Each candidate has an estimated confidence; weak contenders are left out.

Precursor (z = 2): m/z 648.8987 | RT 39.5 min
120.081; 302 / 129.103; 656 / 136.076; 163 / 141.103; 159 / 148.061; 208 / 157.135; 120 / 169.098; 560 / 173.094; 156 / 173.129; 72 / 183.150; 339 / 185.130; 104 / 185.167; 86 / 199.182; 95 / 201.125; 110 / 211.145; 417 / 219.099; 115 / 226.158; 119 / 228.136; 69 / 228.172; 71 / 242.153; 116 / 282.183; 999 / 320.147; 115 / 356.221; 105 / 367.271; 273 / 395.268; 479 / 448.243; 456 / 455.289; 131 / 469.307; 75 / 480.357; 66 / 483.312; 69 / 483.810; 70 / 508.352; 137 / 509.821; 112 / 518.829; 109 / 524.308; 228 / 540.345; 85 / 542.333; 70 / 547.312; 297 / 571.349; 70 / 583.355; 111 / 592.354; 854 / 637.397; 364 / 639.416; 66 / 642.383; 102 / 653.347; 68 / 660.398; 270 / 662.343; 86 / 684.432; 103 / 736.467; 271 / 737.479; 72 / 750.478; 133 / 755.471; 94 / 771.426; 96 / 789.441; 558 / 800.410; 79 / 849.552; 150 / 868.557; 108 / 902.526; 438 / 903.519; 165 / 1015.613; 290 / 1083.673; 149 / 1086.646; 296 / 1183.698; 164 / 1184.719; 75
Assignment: IPALLELVKTAE (0.99)
Theoretical neutral mass: 1295.7701 Da; Precursor mass error: +9.9 ppm; Backbone bonds with an ion: 11 of 11; Species: Acididesulfobacillus acetoxydans; Precursor neutral mass: 1295.783 Da
Peak annotations: y1+ (148.061), y2+ (219.099), y3+ (320.147), y4+ (448.243), y5+ (547.312), y6+ (660.398), y7+ (789.441), y8+ (902.526), y9+ (1015.613), y10+ (1086.646), y11+ (1183.698), y11++ (592.354), b2+ (211.145), b3+ (282.183), b4+ (395.268), b5+ (508.352), b6+ (637.397), b7+ (750.478), b8+ (849.552), y6-H2O+ (642.383), y7-H2O+ (771.426), y11-H2O++ (583.355), a2+ (183.150), a4+ (367.271), a5+ (480.357), int. PA-CO (141.103), int. AL-CO (157.135), int. PA (169.098), int. TA (173.094), int. AL (185.130), int. VK (228.172), int. LLE (356.221), int. LELV (455.289), int. LLEL (469.307), int. PALLE (524.308)

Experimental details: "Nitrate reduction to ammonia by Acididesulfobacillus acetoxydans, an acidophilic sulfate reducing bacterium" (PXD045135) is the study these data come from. The sample was prepared from Acididesulfobacillus acetoxydans. Sample details: strain: DSM 29876; material: cells; medium: anoxic basal medium with glycerol and yeast extract; time: mid-exponential phase; treatment: sulfate as electron acceptor (20 mM sulfate). The digest was prepared with trypsin. These are HCD spectra acquired on Orbitrap Exploris 480.